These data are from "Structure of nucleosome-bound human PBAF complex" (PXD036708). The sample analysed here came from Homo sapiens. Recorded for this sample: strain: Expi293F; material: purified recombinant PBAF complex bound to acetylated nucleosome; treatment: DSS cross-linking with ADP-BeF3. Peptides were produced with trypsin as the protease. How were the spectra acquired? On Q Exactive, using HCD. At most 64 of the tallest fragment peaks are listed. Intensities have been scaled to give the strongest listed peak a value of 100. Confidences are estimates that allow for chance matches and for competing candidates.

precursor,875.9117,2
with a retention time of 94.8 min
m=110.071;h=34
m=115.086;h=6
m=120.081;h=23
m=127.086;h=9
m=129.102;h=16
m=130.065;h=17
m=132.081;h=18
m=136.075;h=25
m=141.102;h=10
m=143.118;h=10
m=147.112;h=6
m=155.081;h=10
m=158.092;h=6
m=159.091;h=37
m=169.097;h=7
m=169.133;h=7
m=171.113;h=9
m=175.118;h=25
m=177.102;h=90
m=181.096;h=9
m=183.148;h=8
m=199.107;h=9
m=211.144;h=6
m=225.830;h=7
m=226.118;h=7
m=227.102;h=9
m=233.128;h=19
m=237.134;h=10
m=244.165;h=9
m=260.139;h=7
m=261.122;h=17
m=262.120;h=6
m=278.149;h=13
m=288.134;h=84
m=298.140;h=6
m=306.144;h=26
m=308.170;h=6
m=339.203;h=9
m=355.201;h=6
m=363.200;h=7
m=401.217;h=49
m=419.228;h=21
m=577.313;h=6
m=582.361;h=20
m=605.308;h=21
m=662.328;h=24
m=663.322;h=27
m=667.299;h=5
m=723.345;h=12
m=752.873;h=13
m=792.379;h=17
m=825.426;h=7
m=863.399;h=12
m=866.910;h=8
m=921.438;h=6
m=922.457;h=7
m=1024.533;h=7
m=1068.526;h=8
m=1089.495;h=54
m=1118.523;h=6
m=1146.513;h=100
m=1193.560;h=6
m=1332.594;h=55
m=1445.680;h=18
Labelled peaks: {"y1": 175.118, "y3": 363.200, "y6": 663.322, "y8": 863.399, "y10": 1089.495, "y11": 1146.513, "y12": 1332.594, "y13": 1445.680, "y13++": 723.345, "b2": 306.144, "b3": 419.228, "b4": 605.308, "b5": 662.328, "y1-NH3": 158.092, "b2-H2O": 288.134, "b3-H2O": 401.217, "a1": 177.102, "a2": 278.149, "a4": 577.313, "precursor-H2O++": 866.910, "int(GP-CO)": 127.086, "int(GP)": 155.081, "int(PE-CO)": 199.107, "int(PE)": 227.102, "int(PEA)": 298.140, "Imm-F": 120.081, "Imm-W": 159.091}
Candidate: [+57.0215]-FTLWGPEAEGGWTSR (prob. 70%)
Measured neutral mass: 1749.809 Da